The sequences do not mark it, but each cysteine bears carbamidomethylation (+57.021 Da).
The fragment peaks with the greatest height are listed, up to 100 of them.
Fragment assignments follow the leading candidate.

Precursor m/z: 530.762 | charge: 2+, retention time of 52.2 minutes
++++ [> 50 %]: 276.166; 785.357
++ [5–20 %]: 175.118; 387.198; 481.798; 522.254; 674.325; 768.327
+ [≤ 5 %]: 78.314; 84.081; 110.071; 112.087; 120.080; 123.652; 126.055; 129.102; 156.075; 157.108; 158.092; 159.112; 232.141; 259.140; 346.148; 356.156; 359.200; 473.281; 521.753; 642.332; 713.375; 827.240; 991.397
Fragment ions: {"175.118": "y1", "276.166": "y2", "674.325": "y5", "387.198": "b3", "785.357": "b6", "157.108": "y1-H2O", "158.092": "y1-NH3", "259.140": "y2-NH3", "768.327": "b6-NH3", "359.200": "a3", "521.753": "precursor-H2O^2", "112.087": "imm R-NH3"}
Sequences that fit: {"RTEPWDTR": 0.90}
Elemental formula: C45H69N15O15
Calculated mass: 1059.5098 Da

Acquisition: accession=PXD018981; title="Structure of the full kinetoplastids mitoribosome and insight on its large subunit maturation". The study's record names Leishmania tarentolae and Trypanosoma cruzi cruzi. The proteins had been digested by trypsin. The experiment used Q Exactive as its mass spectrometer.